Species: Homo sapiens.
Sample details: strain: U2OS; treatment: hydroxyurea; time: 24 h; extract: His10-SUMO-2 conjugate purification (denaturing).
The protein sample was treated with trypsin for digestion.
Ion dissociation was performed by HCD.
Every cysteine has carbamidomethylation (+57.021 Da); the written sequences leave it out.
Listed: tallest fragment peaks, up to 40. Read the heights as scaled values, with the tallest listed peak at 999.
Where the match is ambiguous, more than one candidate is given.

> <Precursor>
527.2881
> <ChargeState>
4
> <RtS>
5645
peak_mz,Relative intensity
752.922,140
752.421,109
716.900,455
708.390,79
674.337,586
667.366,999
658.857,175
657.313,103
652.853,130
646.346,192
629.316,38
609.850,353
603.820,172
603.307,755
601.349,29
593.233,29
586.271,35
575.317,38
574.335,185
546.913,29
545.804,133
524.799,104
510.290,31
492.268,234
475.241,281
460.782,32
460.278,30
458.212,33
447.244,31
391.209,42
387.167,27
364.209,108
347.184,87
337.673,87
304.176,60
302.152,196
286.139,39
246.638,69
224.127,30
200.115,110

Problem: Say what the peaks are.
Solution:
| m/z | ion |
|---|---|
| 460.278 | y7++ |
| 524.799 | y8++ +E |
| 574.335 | y9++ +V |
| 609.850 | y10++ +A |
| 667.366 | y11++ +D |
| 716.900 | y12++ +V |
| 752.421 | y13++ +A |
| 200.115 | b1+ +[+43.0058]-R |
| 347.184 | b2+ +F |
| 475.241 | b3+ +Q |
| 603.307 | b4+ +Q |
| 302.152 | b4++ |
| 674.337 | b5+ +A |
| 337.673 | b5++ |
| 601.349 | y10-NH3++ |
| 658.857 | y11-NH3++ |
| 708.390 | y12-NH3++ |
| 458.212 | b3-NH3+ |
| 586.271 | b4-NH3+ |
| 657.313 | b5-NH3+ |
| 447.244 | a3+ |
| 646.346 | a5+ |
| 286.139 | int(AVD) |
| 460.782 | y7++ isotope |
| 752.922 | y13++ isotope |

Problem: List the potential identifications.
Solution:
1) [+43.0058]-RFQQAVDAVEEFLRRAK: very strong

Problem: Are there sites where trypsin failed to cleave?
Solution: 3, located after R1, R14 and R15.